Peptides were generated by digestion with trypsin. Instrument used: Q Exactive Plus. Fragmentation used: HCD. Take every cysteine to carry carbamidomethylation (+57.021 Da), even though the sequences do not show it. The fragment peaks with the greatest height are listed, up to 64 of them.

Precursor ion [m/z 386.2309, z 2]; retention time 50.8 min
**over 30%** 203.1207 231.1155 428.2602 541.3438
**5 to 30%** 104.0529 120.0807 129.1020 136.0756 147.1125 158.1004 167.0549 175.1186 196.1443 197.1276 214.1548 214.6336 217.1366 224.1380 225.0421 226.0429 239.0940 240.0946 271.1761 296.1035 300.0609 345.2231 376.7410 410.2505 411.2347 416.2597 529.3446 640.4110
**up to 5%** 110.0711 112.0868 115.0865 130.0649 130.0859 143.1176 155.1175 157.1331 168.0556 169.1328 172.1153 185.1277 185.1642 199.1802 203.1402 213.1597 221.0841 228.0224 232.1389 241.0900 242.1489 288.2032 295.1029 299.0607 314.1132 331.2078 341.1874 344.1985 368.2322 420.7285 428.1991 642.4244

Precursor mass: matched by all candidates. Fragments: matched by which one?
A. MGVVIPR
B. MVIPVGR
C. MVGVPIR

Answer: B
The counts of b and y ions that match are 2 for A, 10 for B and 6 for C.

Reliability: 99%
Peak annotations:
* 104.0529 = imm. M
* 112.0868 = imm. R-17
* 169.1328 = internal PV-28
* 175.1186 = y(1)
* 185.1642 = internal VI-28
* 197.1276 = internal PV
* 203.1207 = a(2)
* 213.1597 = internal VI
* 214.6336 = y(4)^2
* 231.1155 = b(2)
* 232.1389 = y(2)
* 271.1761 = y(5)^2
* 331.2078 = y(3)
* 344.1985 = b(3)
* 410.2505 = y(4)-18
* 411.2347 = y(4)-17
* 428.2602 = y(4)
* 541.3438 = y(5)
* 640.4110 = y(6)